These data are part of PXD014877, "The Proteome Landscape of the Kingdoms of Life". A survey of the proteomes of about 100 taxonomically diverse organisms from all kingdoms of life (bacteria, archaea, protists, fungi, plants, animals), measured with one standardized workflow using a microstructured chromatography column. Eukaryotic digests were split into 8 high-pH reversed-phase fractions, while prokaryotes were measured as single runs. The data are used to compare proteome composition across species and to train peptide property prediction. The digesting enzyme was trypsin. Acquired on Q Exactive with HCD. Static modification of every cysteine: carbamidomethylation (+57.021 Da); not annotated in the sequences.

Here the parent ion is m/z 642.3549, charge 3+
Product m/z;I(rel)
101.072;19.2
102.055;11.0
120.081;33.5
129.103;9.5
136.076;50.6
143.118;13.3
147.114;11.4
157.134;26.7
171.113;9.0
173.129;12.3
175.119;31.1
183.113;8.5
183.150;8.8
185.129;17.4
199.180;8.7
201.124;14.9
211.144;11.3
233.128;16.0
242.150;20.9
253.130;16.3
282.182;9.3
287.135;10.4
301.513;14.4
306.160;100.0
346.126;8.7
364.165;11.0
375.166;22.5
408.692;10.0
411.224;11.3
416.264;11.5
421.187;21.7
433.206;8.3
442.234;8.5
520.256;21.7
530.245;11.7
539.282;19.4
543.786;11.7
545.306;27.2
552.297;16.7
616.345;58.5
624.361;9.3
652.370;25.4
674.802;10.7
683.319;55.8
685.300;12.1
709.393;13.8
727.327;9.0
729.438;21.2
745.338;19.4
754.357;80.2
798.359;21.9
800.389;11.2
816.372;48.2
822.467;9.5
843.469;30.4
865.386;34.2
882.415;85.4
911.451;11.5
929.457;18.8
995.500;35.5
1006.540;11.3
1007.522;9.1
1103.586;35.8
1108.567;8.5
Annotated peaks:
  616.345 y5
  136.076 imm(Y)
  1103.586 y9
  175.119 y1
  843.469 y7
  545.306 y4
  375.166 internal PYN
  729.438 y6
  242.150 internal GAL
  539.282 internal PLAEGA
  101.072 imm(Q)
  552.297 y9++
  709.393 b8
  143.118 a2
  543.786 y9-NH3++
  416.264 y3
  411.224 internal PLAE
  1006.540 y8
  102.055 imm(E)
  822.467 b9
  282.182 internal APL
  171.113 b2
  442.234 internal AELQ
Call: VAPLAEGALPYNLAELQR
Confidence: near certain
Theoretical neutral mass: 1924.0418 Da
Matched intensity: 34%
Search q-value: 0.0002
Protein match: Solute carrier family 25 member 12 (SLC25A12, A0A8V0ZPU4)
Position in protein: 293-310
Observed mass: 1924.043 Da
Another precursor seems to contribute: LSEEASQALIQAYVDMR, charge 3, m/z 641.99; its peaks: b2 201.124, y2 306.160, y3 421.187, y4 520.256, b5 530.245, y5 683.319, b7 745.338, y6 754.357, b8 816.372, y7 882.415, b9 929.457, y8 995.500